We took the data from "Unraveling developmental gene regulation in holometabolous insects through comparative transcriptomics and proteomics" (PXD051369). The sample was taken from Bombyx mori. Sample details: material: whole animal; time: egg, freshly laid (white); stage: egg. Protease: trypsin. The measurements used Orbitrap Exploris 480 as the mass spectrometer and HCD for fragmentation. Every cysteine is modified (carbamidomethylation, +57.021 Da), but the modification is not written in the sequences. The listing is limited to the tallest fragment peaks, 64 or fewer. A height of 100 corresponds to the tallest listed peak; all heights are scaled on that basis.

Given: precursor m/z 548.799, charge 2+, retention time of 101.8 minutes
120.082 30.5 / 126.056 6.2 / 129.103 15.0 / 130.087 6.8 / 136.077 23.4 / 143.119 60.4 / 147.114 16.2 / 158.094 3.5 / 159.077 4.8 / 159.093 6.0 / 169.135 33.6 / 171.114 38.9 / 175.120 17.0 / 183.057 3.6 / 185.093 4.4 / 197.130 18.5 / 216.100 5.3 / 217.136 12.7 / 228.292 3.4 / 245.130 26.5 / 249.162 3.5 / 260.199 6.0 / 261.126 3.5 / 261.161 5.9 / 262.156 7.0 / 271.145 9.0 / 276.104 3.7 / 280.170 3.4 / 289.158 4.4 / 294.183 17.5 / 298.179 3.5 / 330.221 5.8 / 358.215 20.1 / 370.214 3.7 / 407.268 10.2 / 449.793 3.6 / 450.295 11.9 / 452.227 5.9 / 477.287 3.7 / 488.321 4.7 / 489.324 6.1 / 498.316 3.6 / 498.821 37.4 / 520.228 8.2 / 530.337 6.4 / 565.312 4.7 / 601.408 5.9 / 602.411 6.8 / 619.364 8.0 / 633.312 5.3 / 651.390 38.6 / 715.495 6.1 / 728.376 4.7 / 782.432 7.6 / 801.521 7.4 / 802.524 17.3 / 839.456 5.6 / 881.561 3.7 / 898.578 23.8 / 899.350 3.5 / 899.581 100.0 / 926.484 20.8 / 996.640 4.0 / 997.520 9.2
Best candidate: VASGMPFIFK
ID confidence: confident
Next best: none found
Elemental formula: C53H81N11O12S; Calculated monoisotopic mass: 1095.5787 Da; Matched intensity: 37%; Bonds covered: 8 of 9; Neutral mass: 1095.583 Da; Peptide ends: one end was not made by the enzyme
Fragment annotation:
m/z 147.114: y1
m/z 294.183: y2
m/z 407.268: y3
m/z 651.390: y5
m/z 782.432: y6
m/z 839.456: y7
m/z 926.484: y8
m/z 997.520: y9
m/z 171.114: b2
m/z 129.103: y1-H2O
m/z 130.087: y1-NH3
m/z 143.119: a2
m/z 216.100: internal ASG
m/z 276.104: internal SGM
m/z 358.215: internal PFI
m/z 120.082: immonium F